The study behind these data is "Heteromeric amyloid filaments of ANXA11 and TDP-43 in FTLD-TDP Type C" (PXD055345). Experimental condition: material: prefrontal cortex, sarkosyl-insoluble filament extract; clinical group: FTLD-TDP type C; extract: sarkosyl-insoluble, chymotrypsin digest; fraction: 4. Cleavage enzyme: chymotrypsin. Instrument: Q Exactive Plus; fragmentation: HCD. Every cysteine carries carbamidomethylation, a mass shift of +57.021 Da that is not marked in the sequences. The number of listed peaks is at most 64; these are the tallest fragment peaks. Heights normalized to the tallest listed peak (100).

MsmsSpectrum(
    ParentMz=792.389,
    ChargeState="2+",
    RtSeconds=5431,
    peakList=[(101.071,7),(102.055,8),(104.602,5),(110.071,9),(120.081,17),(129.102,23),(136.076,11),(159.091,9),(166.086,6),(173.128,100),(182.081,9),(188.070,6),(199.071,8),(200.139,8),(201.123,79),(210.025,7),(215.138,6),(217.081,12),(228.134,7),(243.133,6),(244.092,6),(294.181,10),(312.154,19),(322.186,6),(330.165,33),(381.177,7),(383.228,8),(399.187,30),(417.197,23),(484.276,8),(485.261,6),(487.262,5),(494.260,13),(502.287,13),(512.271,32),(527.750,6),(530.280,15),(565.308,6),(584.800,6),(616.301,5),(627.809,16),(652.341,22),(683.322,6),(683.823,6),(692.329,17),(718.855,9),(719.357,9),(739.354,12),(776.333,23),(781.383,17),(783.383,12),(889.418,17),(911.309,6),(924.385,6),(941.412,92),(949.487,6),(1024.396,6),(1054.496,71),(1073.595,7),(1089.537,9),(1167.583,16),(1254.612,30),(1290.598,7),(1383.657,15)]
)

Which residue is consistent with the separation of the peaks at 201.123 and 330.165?
Between the peaks lies a gap of 129.042, matching glutamate (E), for which the residue mass is 129.043.

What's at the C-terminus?
F (phenylalanine).

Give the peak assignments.
y1 = 166.086, y2 = 294.181, y4 = 565.308, y5 = 652.341, y6 = 781.383, y7 = 941.412, y8 = 1054.496, y8^2 = 527.750, y9 = 1167.583, y10 = 1254.612, y10^2 = 627.809, y11 = 1383.657, y11^2 = 692.329, b2 = 201.123, b3 = 330.165, b4 = 417.197, b5 = 530.280, b11 = 1290.598, y7-17 = 924.385, y11-18^2 = 683.322, y11-17^2 = 683.823, b3-18 = 312.154, b4-18 = 399.187, b5-18 = 512.271, a2 = 173.128, a5 = 502.287, p-18^2 = 783.383, int. ES-18 = 199.071, int. LE-28 = 215.138, int. ES = 217.081, int. LE = 243.133, int. SRDK = 487.262, imm E = 102.055, imm F = 120.081

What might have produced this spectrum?
#1 SLESLICESRDKF 99%

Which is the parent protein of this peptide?
Unconventional myosin-VI (MYO6, Q9UM54), residues 604 to 616.

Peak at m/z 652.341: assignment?
The peak at m/z 652.341 is y5: the last 5 residues (SRDKF), charge 1+.

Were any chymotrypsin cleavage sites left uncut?
The missed-cleavage count is 2, with no cut after L2 and L5.